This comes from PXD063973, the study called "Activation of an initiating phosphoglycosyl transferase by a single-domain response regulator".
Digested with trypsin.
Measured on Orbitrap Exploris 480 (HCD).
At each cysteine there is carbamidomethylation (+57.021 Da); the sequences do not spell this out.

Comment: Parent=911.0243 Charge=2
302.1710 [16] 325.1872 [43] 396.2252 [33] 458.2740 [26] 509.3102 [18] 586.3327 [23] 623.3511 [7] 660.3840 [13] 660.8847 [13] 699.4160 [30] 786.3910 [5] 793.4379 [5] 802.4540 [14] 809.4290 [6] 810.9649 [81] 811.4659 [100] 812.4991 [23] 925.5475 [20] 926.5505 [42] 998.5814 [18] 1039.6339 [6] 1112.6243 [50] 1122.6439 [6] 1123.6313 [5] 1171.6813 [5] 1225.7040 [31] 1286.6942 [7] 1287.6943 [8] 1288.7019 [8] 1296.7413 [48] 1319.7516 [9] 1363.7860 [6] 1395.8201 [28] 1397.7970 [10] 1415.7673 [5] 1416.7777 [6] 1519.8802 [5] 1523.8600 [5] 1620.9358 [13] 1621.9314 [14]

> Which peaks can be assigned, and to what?
302.17 y(3)
458.27 y(4)
586.33 y(5)
699.42 y(6)
812.50 y(7)
998.58 y(8)
1112.62 y(9)
1225.70 y(10)
1296.74 y(11)
1395.82 y(12)
1523.86 y(13)
1620.94 y(14)
810.96 y(14)++
1122.64 b(10)
1363.79 b(12)
1519.88 b(13)
802.45 y(14)-NH3++
325.19 internal VPQ
396.23 internal PQVA
509.31 internal PQVAI
623.35 internal PQVAIN
811.47 y(14)++ isotope
1621.93 y(14) isotope

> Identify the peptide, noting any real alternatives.
TVPQVAINWLLQRPSV 0.99

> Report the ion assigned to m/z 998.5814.
m/z 998.5814 is labelled y(8), which refers to the last 8 residues (WLLQRPSV), charge 1+.

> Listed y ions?
y3, y4, y5, y6, y7, y8, y9, y10, y11, y12, y13 and y14.

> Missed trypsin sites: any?
Missed sites: 0.